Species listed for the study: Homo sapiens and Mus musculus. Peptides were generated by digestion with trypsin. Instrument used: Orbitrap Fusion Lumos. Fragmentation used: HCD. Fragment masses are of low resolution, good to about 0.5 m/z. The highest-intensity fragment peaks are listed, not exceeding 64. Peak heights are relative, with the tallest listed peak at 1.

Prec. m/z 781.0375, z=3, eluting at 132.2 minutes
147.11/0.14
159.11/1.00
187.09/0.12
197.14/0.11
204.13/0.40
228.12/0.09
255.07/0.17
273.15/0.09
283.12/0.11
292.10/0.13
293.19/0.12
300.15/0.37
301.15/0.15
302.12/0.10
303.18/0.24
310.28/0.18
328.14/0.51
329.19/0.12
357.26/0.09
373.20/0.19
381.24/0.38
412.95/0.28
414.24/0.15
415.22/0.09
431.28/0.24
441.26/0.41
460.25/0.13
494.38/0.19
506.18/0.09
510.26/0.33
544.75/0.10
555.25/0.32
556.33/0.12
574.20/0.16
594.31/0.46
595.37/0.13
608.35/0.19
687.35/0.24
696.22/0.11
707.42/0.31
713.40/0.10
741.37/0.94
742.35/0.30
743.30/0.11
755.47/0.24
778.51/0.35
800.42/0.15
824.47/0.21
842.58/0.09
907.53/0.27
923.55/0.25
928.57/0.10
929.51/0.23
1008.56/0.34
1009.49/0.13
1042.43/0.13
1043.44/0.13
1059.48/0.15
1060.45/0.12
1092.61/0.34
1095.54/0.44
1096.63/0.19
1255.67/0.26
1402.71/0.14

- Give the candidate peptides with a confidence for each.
  - C(+125.05)VLNWFGDWSTEALYQVGK	confident

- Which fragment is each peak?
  {"147.11": "y1+", "159.11": "immonium W", "187.09": "y2-NH3+", "204.13": "y2+", "300.15": "a2+", "303.18": "y3+", "328.14": "b2+", "414.24": "y4-NH3+", "431.28": "y4+", "441.26": "b3+", "555.25": "b4+", "556.33": "b4+ isotope", "594.31": "y5+", "595.37": "y5+ isotope", "707.42": "y6+", "713.40": "a5+", "741.37": "b5+", "742.35": "b5+ isotope", "778.51": "y7+", "907.53": "y8+", "1008.56": "y9+", "1009.49": "y9+ isotope", "1042.43": "b8-H2O+", "1095.54": "y10+", "1096.63": "y10+ isotope"}

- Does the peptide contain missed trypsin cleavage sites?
  None were missed.

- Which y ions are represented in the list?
  y1, y2, y3, y4, y5, y6, y7, y8, y9 and y10.